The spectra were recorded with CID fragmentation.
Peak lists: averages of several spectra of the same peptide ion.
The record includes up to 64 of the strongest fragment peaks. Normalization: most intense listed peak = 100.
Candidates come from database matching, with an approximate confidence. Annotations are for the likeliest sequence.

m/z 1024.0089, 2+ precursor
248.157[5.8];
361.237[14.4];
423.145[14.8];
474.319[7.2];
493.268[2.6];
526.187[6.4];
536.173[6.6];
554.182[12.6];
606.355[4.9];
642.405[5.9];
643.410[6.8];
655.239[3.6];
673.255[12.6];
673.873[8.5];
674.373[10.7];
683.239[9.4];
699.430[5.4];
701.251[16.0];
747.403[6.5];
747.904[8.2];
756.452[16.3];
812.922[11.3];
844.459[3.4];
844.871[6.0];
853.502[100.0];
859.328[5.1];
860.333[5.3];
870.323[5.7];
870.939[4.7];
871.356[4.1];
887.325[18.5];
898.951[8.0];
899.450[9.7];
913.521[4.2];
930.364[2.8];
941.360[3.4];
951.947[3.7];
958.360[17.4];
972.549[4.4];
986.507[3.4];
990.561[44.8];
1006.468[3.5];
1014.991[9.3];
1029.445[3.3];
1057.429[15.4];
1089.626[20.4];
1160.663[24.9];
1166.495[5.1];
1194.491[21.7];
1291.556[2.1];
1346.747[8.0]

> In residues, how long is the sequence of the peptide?
It has 19 residues.

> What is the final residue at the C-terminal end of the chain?
Lysine, symbol K.

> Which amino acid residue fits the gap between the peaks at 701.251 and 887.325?
Gap of 186.074 observed, consistent with residue mass 186.079 for tryptophan (W).

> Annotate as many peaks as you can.
248.157 -> y(2) +TK, 361.237 -> y(3) +L, 474.319 -> y(4) +I, 642.405 -> y(6) +PA, 699.430 -> y(7) +G, 756.452 -> y(8) +G, 853.502 -> y(9) +P, 990.561 -> y(10) +H, 1089.626 -> y(11) +V, 1160.663 -> y(12) +A, 1346.747 -> y(13) +W, 673.873 -> y(13)^2+, 747.403 -> y(14)^2+ +F, 812.922 -> y(15)^2+ +M, 898.951 -> y(17)^2+ +GD, 423.145 -> b(4), 554.182 -> b(5) +M, 701.251 -> b(6) +F, 887.325 -> b(7) +W, 958.360 -> b(8) +A, 1057.429 -> b(9) +V, 1194.491 -> b(10) +H, 1291.556 -> b(11) +P, 972.549 -> y(10)-H2O, 536.173 -> b(5)-H2O, 683.239 -> b(6)-H2O, 526.187 -> a(5), 673.255 -> a(6), 859.328 -> a(7), 930.364 -> a(8), 1029.445 -> a(9), 1166.495 -> a(10), 1014.991 -> precursor-H2O^2+, 493.268 -> PGGPAI internal, 674.373 -> y(13)^2+ isotope, 747.904 -> y(14)^2+ isotope, 860.333 -> a(7) isotope, 899.450 -> y(17)^2+ isotope

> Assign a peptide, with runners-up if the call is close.
- SYGDMFWAVHPGGPAILTK (99%)

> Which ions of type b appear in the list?
b4, b5, b6, b7, b8, b9, b10 and b11.

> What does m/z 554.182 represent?
m/z 554.182 represents b(5), namely the first 5 residues (SYGDM), charge 1+.

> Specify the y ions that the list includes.
y2, y3, y4, y6, y7, y8, y9, y10, y11, y12, y13, y14, y15 and y17.

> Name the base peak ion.
The m/z 853.502 peak is y(9), meaning the last 9 residues (PGGPAILTK), charge 1+.